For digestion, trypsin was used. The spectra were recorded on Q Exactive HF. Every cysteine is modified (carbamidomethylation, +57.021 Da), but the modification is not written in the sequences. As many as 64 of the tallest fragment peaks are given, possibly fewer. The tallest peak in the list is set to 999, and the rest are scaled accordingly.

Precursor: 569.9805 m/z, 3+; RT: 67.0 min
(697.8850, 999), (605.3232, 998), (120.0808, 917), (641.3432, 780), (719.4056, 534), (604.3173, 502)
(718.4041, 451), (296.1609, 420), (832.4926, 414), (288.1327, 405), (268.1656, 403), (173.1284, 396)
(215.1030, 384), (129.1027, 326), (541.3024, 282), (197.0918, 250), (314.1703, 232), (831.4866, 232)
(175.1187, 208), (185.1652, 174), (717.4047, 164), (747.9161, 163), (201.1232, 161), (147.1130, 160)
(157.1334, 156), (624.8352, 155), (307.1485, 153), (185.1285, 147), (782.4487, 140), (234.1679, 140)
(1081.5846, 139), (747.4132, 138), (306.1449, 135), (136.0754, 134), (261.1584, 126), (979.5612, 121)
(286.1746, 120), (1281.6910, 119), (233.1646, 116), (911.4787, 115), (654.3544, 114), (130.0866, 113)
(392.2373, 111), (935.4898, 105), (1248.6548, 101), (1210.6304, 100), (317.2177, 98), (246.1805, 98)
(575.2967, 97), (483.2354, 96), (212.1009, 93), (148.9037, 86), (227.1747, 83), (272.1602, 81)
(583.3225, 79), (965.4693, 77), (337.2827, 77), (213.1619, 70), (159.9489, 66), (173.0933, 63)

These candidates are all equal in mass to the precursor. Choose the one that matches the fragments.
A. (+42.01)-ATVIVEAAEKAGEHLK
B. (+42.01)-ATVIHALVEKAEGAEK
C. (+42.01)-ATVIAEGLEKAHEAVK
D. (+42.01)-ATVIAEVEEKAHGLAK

Best fit: C
Totals of matched b and y ions: 11 for A, 7 for B, 16 for C and 10 for D.

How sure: confident
Peaks accounted for: 129.10: y1-H2O, 130.09: y1-NH3, 147.11: y1, 197.09: b2-H2O, 215.10: b2, 246.18: y2, 286.17: a3, 296.16: b3-H2O, 314.17: b3, 317.22: y3, 541.30: y10++, 583.32: y5, 641.34: y12++, 654.35: y6, 697.89: y13++, 747.41: y14++, 747.92: y14++ iso1, 782.45: y7, 911.48: y8, 1081.58: y10, 1210.63: y11, 1281.69: y12